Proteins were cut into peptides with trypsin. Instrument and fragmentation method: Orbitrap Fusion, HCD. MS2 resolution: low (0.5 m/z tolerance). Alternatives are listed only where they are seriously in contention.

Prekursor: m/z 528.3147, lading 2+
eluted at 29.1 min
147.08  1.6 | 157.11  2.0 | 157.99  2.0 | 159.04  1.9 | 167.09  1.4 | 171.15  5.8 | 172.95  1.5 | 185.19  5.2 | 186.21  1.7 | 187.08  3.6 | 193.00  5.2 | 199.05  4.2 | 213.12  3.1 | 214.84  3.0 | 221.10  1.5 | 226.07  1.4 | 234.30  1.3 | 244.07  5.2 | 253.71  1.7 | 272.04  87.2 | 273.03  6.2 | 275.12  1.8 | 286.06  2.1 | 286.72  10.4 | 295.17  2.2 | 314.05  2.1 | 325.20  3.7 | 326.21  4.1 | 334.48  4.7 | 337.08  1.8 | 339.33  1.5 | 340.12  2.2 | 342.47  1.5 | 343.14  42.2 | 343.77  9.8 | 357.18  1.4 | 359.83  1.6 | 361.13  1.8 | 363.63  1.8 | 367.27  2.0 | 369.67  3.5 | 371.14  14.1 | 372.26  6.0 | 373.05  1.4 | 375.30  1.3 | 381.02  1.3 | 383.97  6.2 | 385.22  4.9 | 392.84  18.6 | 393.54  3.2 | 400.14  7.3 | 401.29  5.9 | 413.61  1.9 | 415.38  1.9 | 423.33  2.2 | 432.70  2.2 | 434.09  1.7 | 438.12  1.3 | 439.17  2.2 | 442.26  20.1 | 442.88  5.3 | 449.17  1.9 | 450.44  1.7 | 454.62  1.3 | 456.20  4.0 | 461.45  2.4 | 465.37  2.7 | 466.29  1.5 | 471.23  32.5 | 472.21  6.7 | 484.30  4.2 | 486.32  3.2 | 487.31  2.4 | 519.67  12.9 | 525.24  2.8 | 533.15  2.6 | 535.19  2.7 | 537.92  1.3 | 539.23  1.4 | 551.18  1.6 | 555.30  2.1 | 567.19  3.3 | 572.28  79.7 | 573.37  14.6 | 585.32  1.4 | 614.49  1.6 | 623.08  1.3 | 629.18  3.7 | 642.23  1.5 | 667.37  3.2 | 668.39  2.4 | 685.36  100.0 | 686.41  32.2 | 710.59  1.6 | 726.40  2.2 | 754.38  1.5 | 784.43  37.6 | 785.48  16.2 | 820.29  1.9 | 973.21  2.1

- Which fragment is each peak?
  685.36 [y6], 272.04 [b3 or y2], 572.28 [y5], 343.14 [y6++ or a4], 784.43 [y7], 471.23 [y4], 686.41 [y6 isotope], 442.26 [y8++], 392.84 [y7++ or b8++], 785.48 [y7 isotope], 573.37 [y5 isotope], 371.14 [b4], 286.72 [y5++], 400.14 [y3], 472.21 [y4 isotope], 244.07 [a3], 484.30 [b5], 456.20 [a5], 567.19 [b6-H2O], 667.37 [y6-H2O], 555.30 [y5-NH3], 157.11 [y1-H2O]

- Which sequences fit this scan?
  1) GDVVLTAKPR (99%)